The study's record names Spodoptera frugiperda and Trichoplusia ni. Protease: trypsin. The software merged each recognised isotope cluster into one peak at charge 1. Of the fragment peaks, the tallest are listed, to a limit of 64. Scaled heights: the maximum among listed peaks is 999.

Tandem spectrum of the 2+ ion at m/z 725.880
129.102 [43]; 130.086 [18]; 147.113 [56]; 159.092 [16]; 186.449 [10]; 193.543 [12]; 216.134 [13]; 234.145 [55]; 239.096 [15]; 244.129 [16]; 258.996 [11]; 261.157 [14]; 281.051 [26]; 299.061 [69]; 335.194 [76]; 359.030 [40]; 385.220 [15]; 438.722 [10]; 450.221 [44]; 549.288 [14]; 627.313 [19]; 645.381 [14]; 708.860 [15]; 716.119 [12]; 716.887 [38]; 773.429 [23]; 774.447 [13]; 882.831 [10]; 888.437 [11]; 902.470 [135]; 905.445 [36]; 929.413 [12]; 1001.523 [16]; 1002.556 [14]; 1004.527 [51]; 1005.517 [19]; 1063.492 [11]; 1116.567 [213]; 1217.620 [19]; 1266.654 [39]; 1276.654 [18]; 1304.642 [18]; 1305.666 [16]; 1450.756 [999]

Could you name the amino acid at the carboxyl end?
K (lysine).

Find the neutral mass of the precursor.
Take the m/z, subtract 1.00728, multiply what remains by 2, and you get 1449.745 Da.

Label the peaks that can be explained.
y1 +K 147.113, y2 +S 234.145, y3 +T 335.194, y4 +D 450.221, y5 +V 549.288, b3 +LRD 385.220, b5 +LF 645.381, b6 +Q 773.429, b7 +E 902.470, b8 +V 1001.523, b9 +D 1116.567, b10 +T 1217.620, b11 +S 1304.642, y1-H2O 129.102, y1-NH3 130.086, y2-H2O 216.134, a11 1276.654, prec-H2O(2+) 716.887, prec 1450.756

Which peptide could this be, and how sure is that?
* LRDLFQEVDTSK, probability 99%